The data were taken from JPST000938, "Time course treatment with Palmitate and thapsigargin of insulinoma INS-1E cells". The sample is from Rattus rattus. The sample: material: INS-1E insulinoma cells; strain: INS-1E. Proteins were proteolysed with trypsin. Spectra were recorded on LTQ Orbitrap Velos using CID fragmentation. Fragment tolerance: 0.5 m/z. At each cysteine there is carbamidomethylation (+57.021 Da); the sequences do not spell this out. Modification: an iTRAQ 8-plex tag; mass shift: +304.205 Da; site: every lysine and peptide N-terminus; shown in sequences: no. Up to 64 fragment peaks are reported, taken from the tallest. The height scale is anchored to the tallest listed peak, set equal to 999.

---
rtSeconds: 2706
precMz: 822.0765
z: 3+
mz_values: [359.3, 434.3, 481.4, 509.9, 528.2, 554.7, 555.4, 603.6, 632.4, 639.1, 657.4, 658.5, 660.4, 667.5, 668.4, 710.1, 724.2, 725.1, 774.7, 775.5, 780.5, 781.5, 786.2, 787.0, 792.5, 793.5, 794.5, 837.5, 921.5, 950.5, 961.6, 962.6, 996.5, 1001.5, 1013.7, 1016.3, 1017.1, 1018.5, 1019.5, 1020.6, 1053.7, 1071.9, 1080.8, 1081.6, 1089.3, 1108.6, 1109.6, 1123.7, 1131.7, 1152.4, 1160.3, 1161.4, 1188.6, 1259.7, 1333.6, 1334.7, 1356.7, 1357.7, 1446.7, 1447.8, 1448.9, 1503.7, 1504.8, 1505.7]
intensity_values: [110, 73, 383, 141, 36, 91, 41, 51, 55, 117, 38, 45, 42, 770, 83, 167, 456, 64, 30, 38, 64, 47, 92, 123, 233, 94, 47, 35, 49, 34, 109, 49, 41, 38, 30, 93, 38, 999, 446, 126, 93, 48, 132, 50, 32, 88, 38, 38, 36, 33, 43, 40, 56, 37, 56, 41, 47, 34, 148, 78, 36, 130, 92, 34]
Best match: EGQRADFPAGIPECGTDALR (99%)
PTMs: only the fixed ones
Chemical formula: C97[13C]7H166N31[15N]O35S
Calculated mass: 2463.2119 Da
Precursor error: -1.7 ppm
Intensity explained: 75%
Precursor neutral mass: 2463.208 Da
Ion assignments: 1018.5 [y(9)], 667.5 [b(10)++], 724.2 [b(11)++], 1019.5 [y(9) iso1], 481.4 [b(6)++], 792.5 [y(7)], 1446.7 [b(11)], 509.9 [y(9)++], 1503.7 [y(14)], 639.1 [b(9)++], 359.3 [y(3)], 961.6 [b(6)], 793.5 [y(7) iso1], 1016.3 [y(19)++], 1053.7 [b(17)++], 1504.8 [y(14) iso1], 554.7 [b(7)++], 1108.6 [b(7)], 1447.8 [b(11) iso1], 434.3 [b(1)], 1188.6 [y(11)], 1333.6 [b(10)], 632.4 [y(6)], 962.6 [b(6) iso1], 921.5 [y(8)], 1356.7 [y(13)], 1334.7 [b(10) iso1], 1109.6 [b(7) iso1], 775.5 [b(4)], 1001.5 [y(9)-NH3], 1131.7 [y(10)], 1357.7 [y(13) iso1], 1089.3 [b(18)++]